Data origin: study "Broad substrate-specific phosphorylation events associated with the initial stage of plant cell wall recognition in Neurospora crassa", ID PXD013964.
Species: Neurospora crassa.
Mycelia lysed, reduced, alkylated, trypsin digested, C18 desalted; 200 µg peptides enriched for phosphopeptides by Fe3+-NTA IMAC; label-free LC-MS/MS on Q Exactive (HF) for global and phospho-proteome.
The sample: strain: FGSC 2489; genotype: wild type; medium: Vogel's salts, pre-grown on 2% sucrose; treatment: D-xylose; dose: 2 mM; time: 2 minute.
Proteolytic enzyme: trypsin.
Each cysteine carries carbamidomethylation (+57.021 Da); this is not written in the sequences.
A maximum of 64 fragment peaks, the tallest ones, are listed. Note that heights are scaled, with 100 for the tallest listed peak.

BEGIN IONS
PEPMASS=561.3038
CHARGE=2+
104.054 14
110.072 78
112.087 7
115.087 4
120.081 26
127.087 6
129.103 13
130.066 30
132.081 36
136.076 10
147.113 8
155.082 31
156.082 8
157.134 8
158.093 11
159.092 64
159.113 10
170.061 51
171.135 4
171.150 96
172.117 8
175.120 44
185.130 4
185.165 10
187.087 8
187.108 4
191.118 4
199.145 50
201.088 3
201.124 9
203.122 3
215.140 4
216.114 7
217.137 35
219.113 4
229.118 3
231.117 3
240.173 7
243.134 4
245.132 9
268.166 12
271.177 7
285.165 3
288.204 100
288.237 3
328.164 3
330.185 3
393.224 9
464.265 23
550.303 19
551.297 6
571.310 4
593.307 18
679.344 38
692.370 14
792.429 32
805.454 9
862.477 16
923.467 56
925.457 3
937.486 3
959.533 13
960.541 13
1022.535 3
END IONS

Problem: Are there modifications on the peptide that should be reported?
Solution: No reportable modification.

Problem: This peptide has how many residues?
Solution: The peptide has 9 residues.

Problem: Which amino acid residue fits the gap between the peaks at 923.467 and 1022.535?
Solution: Here the gap is 99.068, a match for valine (V) with its residue mass of 99.068.

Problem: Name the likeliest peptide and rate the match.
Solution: VVMIEFDLR
Estimated confidence: near certain, 99%

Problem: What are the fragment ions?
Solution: 104.054 [immonium M] | 112.087 [immonium R-NH3] | 120.081 [immonium F] | 158.093 [y1-NH3] | 171.150 [a2] | 175.120 [y1] | 199.145 [b2] | 201.124 [internal DL-CO] | 203.122 [internal VM-CO] | 215.140 [internal IE-CO] | 217.137 [internal MI-CO] | 229.118 [internal DL] | 231.117 [internal VM] | 243.134 [internal IE] | 245.132 [internal MI] | 271.177 [y2-NH3] | 288.204 [y2] | 330.185 [b3] | 550.303 [y4] | 679.344 [y5] | 792.429 [y6] | 923.467 [y7] | 1022.535 [y8]